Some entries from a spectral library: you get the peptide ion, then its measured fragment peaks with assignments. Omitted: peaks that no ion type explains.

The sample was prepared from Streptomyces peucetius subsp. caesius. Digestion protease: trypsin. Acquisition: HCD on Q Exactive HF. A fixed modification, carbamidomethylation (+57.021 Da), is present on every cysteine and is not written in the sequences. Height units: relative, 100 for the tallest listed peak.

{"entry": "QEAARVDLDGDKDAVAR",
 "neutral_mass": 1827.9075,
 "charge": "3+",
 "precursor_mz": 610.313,
 "ms2": {"158.093": [21, "y1-NH3"], "175.119": [99, "y1"], "230.114": [18, "a2"], "240.099": [17, "b2-H2O"], "246.157": [17, "y2"], "258.110": [13, "b2"], "330.196": [21, "y6++"], "345.224": [21, "y3"], "376.689": [15, "b7-H2O++"], "473.735": [14, "y9++"], "531.290": [100, "y5"], "604.306": [55, "parent-H2O+++"], "659.385": [30, "y6"], "753.357": [39, "b7-NH3"], "770.382": [13, "b7"], "786.412": [16, "y15++"], "786.911": [19, "y15++ 13C"], "831.426": [24, "y8"], "981.460": [39, "b9-NH3"], "998.484": [15, "b9"], "1153.509": [17, "b11-NH3"]}}
Conf.: 0.99

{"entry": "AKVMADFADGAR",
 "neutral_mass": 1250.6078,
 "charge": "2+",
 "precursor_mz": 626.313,
 "ms2": {"101.072": [8, "internal-GA-CO"], "112.087": [9, "imm R-NH3"], "120.081": [10, "imm F"], "129.066": [6, "internal-GA"], "158.093": [10, "y1-NH3"], "175.119": [58, "y1"], "183.113": [12, "b2-NH3"], "200.140": [82, "b2"], "203.122": [11, "internal-VM-CO"], "231.117": [11, "internal-VM"], "271.214": [8, "a3"], "281.197": [28, "b3-H2O"], "282.181": [5, "b3-NH3"], "299.208": [44, "b3"], "303.178": [100, "y3"], "418.207": [6, "y4"], "430.249": [7, "b4"], "489.243": [10, "y5"], "590.797": [9, "y11++"], "636.310": [55, "y6"], "751.336": [29, "y7"], "822.376": [66, "y8"], "953.414": [95, "y9"], "1052.483": [85, "y10"]}}
Conf.: 0.99

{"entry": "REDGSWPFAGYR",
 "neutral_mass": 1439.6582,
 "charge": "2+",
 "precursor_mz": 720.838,
 "ms2": {"112.087": [16, "imm R-NH3"], "136.076": [34, "imm Y"], "157.109": [16, "y1-H2O"], "158.092": [19, "y1-NH3"], "159.091": [8, "imm W"], "175.119": [72, "y1"], "217.132": [8, "internal-PF-CO"], "245.129": [6, "internal-PF"], "286.148": [14, "b2"], "316.164": [15, "internal-PFA"], "321.153": [16, "y2-NH3"], "378.173": [17, "y3-NH3"], "384.149": [14, "b3-NH3"], "395.202": [9, "y3"], "401.179": [91, "b3"], "449.210": [10, "y4-NH3"], "545.228": [9, "b5"], "693.328": [12, "y6-NH3"], "703.310": [17, "a6"], "710.354": [22, "y6"], "711.827": [10, "parent-H2O++"], "712.322": [100, "parent-NH3++"], "713.311": [21, "b6-H2O"], "731.303": [25, "b6"], "975.427": [14, "b8"], "1040.497": [74, "y9"], "1103.488": [14, "b10"]}}
Conf.: 0.99

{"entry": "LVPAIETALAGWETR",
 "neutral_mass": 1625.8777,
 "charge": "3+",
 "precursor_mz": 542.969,
 "ms2": {"141.102": [30, "internal-PA-CO"], "157.134": [11, "internal-AI-CO"], "158.093": [8, "y1-NH3"], "159.092": [22, "imm W"], "169.097": [67, "internal-PA"], "175.119": [32, "y1"], "185.130": [11, "internal-AI"], "185.165": [77, "a2"], "213.160": [19, "b2"], "215.140": [5, "internal-IE-CO"], "216.114": [7, "internal-GW-CO"], "243.134": [6, "internal-IE"], "244.109": [12, "internal-GW"], "259.141": [7, "y2-NH3"], "276.167": [41, "y2"], "282.182": [22, "internal-PAI"], "287.635": [12, "y4-NH3++"], "405.209": [21, "y3"], "411.224": [24, "internal-PAIE"], "415.222": [4, "internal-AIET"], "512.273": [10, "internal-PAIET"], "583.309": [36, "internal-PAIETA"], "591.290": [23, "y4"], "648.311": [100, "y5"], "719.347": [70, "y6"], "832.434": [26, "y7"], "903.472": [12, "y8"], "1004.515": [17, "y9"], "1133.567": [13, "y10"], "1246.643": [7, "y11"], "1317.676": [5, "y12"]}}
Conf.: 0.99

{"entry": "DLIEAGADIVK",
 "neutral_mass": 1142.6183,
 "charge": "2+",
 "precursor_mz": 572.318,
 "ms2": {"84.045": [5, "imm E-H2O"], "84.081": [10, "imm K-NH3"], "86.097": [100, "imm L/I"], "102.056": [4, "imm E"], "129.103": [20, "y1-H2O"], "130.086": [7, "y1-NH3"], "147.113": [12, "y1"], "199.181": [5, "internal-LI-CO"], "201.088": [4, "internal-EA"], "201.124": [84, "a2"], "215.139": [14, "internal-IE-CO"], "227.176": [3, "internal-LI"], "229.118": [53, "b2"], "243.134": [14, "internal-IE"], "244.093": [9, "internal-GAD"], "246.181": [9, "y2"], "315.132": [8, "internal-AGAD"], "342.202": [7, "b3"], "357.176": [6, "internal-GADI"], "359.265": [7, "y3"], "474.291": [6, "y4"], "545.326": [3, "y5"], "602.351": [14, "y6"], "673.389": [31, "y7"], "784.419": [8, "y8-H2O"], "802.429": [31, "y8"], "915.518": [9, "y9"]}}
Conf.: 0.99

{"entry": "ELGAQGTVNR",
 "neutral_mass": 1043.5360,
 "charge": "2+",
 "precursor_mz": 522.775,
 "ms2": {"74.061": [11, "imm T"], "84.045": [16, "imm E-H2O"], "86.097": [44, "imm L/I"], "101.071": [35, "imm Q"], "102.055": [12, "a1"], "129.066": [22, "internal-GA"], "143.118": [11, "internal-LG-CO"], "158.092": [8, "y1-NH3"], "171.113": [6, "internal-LG"], "175.119": [39, "y1"], "200.103": [9, "internal-AQ"], "215.139": [90, "a2"], "225.123": [47, "b2-H2O"], "243.136": [7, "b2"], "272.135": [7, "y2-NH3"], "282.145": [21, "b3-H2O"], "289.163": [17, "y2"], "328.677": [19, "y6-H2O++"], "353.184": [12, "b4-H2O"], "388.230": [16, "y3"], "489.274": [15, "y4"], "528.293": [13, "y5-H2O"], "546.300": [100, "y5"], "657.330": [35, "b7"], "674.354": [43, "y6"], "745.394": [14, "y7"], "802.416": [61, "y8"]}}
Conf.: 0.99